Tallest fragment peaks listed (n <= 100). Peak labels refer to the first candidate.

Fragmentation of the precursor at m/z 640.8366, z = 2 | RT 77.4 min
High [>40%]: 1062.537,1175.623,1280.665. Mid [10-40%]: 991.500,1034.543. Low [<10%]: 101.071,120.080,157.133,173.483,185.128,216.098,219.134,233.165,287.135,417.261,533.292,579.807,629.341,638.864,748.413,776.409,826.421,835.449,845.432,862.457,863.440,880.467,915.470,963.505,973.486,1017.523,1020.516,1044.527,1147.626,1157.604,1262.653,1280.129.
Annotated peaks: 1280.665 = precursor | 1062.537 = b9 | 1175.623 = b10 | 991.500 = b8 | 1034.543 = a9 | 748.413 = a6 | 776.409 = b6 | 1147.626 = a10 | 120.080 = imm(F) | 845.432 = b7-H2O | 963.505 = a8 | 863.440 = b7 | 1157.604 = b10-H2O | 973.486 = b8-H2O | 219.134 = y2 | 1044.527 = b9-H2O | 629.341 = b5 | 417.261 = b3 | 579.807 = b10-NH3++ | 101.071 = imm(Q) | 216.098 = int(SQ) | 1020.516 = y9 | 835.449 = a7 | 233.165 = a2 | 185.128 = int(AL) | 157.133 = int(AL-CO) | 287.135 = int(SQA)
Proposed sequence: FLRDPFSQALS - 0.99
PTMs: none; Calculated mass: 1279.6561 Da; Precursor mass error: +2.0 ppm; Explained intensity: 92%; Precursor neutral mass: 1279.659 Da

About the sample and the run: In terms of species, the sample is from Homo sapiens. Recorded for this sample: run type: fraction series; strain: SK-N-MC expressing HLA-A*02:01; material: cells; health: Ewing sarcoma; treatment: untreated; extract: HLA class I peptides (bb7.2 immunoprecipitation); fraction: 7. These peptides were analyzed without prior protease digestion. Mass spectrometer used: Orbitrap Fusion.